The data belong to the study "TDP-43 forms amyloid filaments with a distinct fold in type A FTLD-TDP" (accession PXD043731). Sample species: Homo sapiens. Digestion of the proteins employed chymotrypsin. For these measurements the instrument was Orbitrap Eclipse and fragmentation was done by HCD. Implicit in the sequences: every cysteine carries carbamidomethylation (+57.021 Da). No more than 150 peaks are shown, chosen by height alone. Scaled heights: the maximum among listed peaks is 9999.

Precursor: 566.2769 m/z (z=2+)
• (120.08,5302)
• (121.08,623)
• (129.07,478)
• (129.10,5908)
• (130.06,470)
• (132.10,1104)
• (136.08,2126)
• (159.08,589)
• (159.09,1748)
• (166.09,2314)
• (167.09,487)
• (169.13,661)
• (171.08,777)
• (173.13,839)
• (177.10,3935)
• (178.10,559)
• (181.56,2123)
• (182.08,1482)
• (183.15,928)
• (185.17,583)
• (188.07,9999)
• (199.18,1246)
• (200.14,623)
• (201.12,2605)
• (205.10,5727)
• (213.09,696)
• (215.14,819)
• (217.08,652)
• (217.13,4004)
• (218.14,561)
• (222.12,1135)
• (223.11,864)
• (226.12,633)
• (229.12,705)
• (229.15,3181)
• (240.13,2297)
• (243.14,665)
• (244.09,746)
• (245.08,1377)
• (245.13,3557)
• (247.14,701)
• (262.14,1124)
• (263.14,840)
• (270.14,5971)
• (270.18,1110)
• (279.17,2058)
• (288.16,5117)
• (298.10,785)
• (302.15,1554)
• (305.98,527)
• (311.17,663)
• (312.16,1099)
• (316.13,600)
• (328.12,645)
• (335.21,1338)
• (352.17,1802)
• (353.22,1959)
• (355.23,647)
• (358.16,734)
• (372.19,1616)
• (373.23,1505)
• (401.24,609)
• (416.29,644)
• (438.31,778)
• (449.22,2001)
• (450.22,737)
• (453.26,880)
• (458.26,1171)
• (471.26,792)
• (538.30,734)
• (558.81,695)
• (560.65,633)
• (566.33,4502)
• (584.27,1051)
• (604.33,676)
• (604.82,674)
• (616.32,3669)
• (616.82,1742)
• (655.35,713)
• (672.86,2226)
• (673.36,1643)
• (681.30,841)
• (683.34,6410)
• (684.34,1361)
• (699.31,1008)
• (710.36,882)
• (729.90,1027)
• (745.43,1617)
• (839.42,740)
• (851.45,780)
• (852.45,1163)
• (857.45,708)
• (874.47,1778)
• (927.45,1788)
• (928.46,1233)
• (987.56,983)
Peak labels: 205.10 y1, 352.17 y2, 449.22 y3, 372.19 b3, 584.27 b5, 683.34 b6, 927.45 b8, 240.13 b2-NH3, 226.12 b4-H2O++, 312.16 int PDV, 328.12 int DPD, 120.08 imm(F), 159.09 imm(W), 121.08 imm(F) M+1, 450.22 y3 M+1, 684.34 b6 M+1, 928.46 b8 M+1
Shortlist:
1) KQDPDVPFW (99%)
Chemical formula: C54H74N12O15; Precursor error: -0.4 ppm; Intensity explained: 23%; Protein: Enhancer of mRNA-decapping protein 4 (EDC4, Q6P2E9); Taxon: Homo sapiens; Termini: one end was not made by the enzyme